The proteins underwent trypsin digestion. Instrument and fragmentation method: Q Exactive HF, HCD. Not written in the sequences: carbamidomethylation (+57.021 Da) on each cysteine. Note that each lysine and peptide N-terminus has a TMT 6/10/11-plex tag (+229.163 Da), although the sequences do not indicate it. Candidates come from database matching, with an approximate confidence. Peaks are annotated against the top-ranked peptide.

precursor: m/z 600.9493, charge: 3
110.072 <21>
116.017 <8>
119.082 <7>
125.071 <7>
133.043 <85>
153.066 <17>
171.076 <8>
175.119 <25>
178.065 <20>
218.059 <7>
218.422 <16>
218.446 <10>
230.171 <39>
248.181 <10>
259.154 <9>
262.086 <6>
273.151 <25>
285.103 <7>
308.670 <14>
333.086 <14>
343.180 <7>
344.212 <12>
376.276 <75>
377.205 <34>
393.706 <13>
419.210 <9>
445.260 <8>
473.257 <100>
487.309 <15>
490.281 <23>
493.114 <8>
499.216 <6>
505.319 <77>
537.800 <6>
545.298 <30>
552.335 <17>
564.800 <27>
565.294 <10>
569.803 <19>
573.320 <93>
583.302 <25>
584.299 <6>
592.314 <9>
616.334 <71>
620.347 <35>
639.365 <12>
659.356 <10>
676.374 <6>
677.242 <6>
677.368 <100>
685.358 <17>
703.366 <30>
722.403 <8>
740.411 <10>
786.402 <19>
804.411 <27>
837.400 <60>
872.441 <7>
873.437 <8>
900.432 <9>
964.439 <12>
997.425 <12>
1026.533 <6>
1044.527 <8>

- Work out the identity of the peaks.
  376.28 is y1 +K; 505.32 is y2 +E; 620.35 is y3 +D; 677.37 is y4 +G; 837.40 is y5 +C; 997.43 is y6 +C; 499.22 is y6^2; 377.21 is b1 +M(+15.99); 545.30 is b3 +PA; 616.33 is b4 +A; 703.37 is b5 +S; 804.41 is b6 +T; 964.44 is b7 +C; 487.31 is y2-H2O; 659.36 is y4-H2O; 552.34 is b4-CH4SO; 639.37 is b5-CH4SO; 685.36 is b5-H2O; 740.41 is b6-CH4SO; 786.40 is b6-H2O; 218.06 is int(CG); 262.09 is int(TC); 333.09 is int(CGD); 493.11 is int(CCGD); 133.04 is Imm-C(cam); 230.17 is intact tag

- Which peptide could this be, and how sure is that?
  M(+15.99)PAASTCCGDEK (prob. 0.99)

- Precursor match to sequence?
  The expected m/z is 600.9492, making the error +0.2 ppm.